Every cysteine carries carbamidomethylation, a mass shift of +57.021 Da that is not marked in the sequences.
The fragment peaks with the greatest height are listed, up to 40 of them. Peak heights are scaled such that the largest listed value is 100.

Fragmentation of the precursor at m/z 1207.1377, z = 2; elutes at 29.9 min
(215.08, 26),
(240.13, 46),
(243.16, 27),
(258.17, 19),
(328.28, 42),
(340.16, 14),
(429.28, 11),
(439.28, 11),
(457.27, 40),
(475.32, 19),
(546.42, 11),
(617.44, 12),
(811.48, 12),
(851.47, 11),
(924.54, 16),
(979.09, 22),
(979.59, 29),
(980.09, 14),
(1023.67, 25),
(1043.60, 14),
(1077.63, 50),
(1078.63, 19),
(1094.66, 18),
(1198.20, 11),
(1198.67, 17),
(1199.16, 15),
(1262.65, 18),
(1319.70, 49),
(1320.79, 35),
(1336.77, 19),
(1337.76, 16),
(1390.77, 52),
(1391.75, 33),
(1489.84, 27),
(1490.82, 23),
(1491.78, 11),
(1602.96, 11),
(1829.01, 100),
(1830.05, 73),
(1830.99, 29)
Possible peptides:
- DVIEKPEIVAGGGAPESFAASQLK [0.99]
Calculated monoisotopic mass: 2412.2537 Da
Precursor error: +3.0 ppm
Bond coverage: 14 of 23
Protein match: Thermosome (Nmar_1577, A9A5Z5)
Protein positions: 403-426
Organism: Nitrosopumilus maritimus
Neutral mass: 2412.261 Da
Order taken from the database: D1-V2, P6-E7, G12-A14, P15-E16, S17-F18, S21-K24
Marked peaks: 215.08 -> b2+ | 243.16 -> y2-NH3+ | 328.28 -> b3+ | 429.28 -> a4+ | 439.28 -> b4-H2O+ | 457.27 -> b4+ | 475.32 -> y4+ | 546.42 -> y5+ | 617.44 -> y6+ | 811.48 -> b7+ | 851.47 -> y8+ | 924.54 -> b8+ | 979.09 -> y20++ | 1023.67 -> b9+ | 1043.60 -> y21++ | 1077.63 -> y10+ | 1078.63 -> y10+ M+1 | 1094.66 -> b10+ | 1198.20 -> precursor-H2O++ | 1262.65 -> y13+ | 1319.70 -> y14+ | 1320.79 -> y14+ M+1 | 1336.77 -> b14+ | 1337.76 -> b14+ M+1 | 1390.77 -> y15+ | 1391.75 -> y15+ M+1 | 1489.84 -> y16+ | 1490.82 -> y16+ M+1 | 1602.96 -> y17+ | 1829.01 -> y19+ | 1830.05 -> y19+ M+1

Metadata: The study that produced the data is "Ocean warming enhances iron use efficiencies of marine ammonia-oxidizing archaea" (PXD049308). Sample source (organism): Nitrosopumilus maritimus SCM1. Sample conditions: strain: SCM1; material: whole cells; medium: trace metal clean medium with 1 mM ammonia. Proteins were subjected to digestion with trypsin. Measured on Orbitrap Fusion. Fragments were measured at unit resolution, so match them within 0.5 m/z.